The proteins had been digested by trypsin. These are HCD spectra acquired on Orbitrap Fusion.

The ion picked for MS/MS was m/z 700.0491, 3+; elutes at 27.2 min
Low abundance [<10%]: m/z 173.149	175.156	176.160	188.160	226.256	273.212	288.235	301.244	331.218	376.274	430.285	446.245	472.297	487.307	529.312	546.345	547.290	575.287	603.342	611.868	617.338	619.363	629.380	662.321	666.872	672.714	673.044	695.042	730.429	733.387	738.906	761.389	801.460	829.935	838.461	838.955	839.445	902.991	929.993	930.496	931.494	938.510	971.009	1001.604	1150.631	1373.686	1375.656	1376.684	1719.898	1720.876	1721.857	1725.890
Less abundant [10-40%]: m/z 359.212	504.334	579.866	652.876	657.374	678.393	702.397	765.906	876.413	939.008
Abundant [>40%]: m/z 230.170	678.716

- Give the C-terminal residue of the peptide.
  K, lysine.

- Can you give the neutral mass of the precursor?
  That works out to 2097.125 Da: (m/z − 1.00728) × 3.

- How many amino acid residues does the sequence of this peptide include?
  It contains 12 residues.

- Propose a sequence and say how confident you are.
  (tmt)-ESESVDK(tmt)VM(ox)DQK(tmt) [0.99]

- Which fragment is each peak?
  y1: 376.274
y2: 504.334
y3: 619.363
y6(2+): 611.868
b1: 359.212
b2: 446.245
b3: 575.287
b4: 662.321
b5: 761.389
b6: 876.413
b7(2+): 617.338
b8(2+): 666.872
y2-NH3: 487.307
y4-CH4SO: 702.397
y5-CH4SO: 801.460
y6-CH4SO(2+): 579.866
a1: 331.218
a3: 547.290
a5: 733.387
p-CH4SO(3+): 678.716
intact tag: 230.170

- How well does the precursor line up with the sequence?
  With a calculated m/z of 700.0484, the error comes to +1.1 ppm.

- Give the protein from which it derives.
  Heterogeneous nuclear ribonucleoprotein D0 (HNRNPD, Q14103), residues 147 to 158.

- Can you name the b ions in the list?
  b1, b2, b3, b4, b5, b6, b7 and b8.

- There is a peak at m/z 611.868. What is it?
  The peak at m/z 611.868 is assigned to y6(2+), which represents the last 6 residues (KVMDQK), charge 2+.